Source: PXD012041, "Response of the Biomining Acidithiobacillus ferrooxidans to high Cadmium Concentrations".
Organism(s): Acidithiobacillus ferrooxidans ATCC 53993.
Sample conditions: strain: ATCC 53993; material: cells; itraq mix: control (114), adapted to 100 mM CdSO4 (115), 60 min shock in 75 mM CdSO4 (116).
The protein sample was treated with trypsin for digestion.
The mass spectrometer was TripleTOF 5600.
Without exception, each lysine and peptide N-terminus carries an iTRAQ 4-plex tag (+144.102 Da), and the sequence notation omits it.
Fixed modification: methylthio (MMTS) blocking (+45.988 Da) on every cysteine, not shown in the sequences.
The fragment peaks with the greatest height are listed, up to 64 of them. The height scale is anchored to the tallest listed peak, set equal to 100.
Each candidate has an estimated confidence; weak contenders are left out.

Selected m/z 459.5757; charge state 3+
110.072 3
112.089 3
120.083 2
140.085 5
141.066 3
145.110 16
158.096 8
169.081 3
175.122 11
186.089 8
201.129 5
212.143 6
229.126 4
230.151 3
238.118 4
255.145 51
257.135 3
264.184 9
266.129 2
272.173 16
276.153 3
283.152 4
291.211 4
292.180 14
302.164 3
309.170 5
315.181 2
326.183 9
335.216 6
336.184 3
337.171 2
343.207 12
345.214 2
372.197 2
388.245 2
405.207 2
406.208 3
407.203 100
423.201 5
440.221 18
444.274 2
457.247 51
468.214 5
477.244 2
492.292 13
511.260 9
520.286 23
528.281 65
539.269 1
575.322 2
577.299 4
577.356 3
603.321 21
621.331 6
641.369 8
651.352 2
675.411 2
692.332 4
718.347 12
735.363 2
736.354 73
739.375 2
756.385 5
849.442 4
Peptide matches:
- FDLTDIANAPR (0.99)
Mods: only the fixed ones
Elemental formula: C58[13C]3H97N16[15N]O19
Calculated monoisotopic mass: 1375.7218 Da
Mass error: -12.0 ppm
Explained intensity: 81%
Bonds covered: 10 of 10
Protein: Chaperone protein DnaK (dnaK, B5ENA3)
Residues: 457-467
Organism: Acidithiobacillus ferrooxidans
Residues whose order the peaks leave open: none
Marked peaks: 175.122 -> y1, 272.173 -> y2, 343.207 -> y3, 457.247 -> y4, 229.126 -> y4++, 528.281 -> y5, 641.369 -> y6, 756.385 -> y7, 292.180 -> b1, 407.203 -> b2, 520.286 -> b3, 621.331 -> b4, 736.354 -> b5, 849.442 -> b6, 255.145 -> y2-NH3, 326.183 -> y3-NH3, 440.221 -> y4-NH3, 511.260 -> y5-NH3, 739.375 -> y7-NH3, 477.244 -> y9-NH3++, 603.321 -> b4-H2O, 718.347 -> b5-H2O, 264.184 -> a1, 492.292 -> a3, 120.083 -> imm. F, 145.110 -> tag ion